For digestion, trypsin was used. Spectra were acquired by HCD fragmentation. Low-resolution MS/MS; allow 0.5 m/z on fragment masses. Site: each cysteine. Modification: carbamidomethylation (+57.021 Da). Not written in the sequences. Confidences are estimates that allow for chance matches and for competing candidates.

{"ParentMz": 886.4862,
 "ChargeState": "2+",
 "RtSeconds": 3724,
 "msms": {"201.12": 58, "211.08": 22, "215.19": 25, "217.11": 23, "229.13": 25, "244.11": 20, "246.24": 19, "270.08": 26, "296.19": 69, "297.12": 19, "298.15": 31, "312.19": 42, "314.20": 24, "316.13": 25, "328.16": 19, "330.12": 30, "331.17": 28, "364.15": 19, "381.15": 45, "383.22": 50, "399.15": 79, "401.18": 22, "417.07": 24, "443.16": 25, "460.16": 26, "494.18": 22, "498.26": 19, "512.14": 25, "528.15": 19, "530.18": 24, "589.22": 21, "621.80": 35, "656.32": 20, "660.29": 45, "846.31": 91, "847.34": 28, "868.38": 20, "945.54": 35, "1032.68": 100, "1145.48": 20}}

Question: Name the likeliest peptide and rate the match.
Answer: LSLSEPISVWAETIAR - near certain, 99%

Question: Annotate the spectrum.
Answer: b2 = 201.12 | y2-NH3 = 229.13 | y2 = 246.24 | b3-H2O = 296.19 | b3 = 314.20 | b4-H2O = 383.22 | b4 = 401.18 | y4-NH3 = 443.16 | y4 = 460.16 | b5-H2O = 512.14 | b5 = 530.18 | y5 = 589.22 | y11^2 = 621.80 | y6 = 660.29 | y7 = 846.31 | y7 13C = 847.34 | y8 = 945.54 | y9 = 1032.68 | y10 = 1145.48

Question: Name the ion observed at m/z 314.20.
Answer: The ion b3 accounts for m/z 314.20: the first 3 residues (LSL), charge 1+.

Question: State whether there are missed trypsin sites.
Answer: It has none.

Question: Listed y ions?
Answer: y2, y4, y5, y6, y7, y8, y9, y10 and y11.

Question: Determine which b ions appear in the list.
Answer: b2, b3, b4 and b5.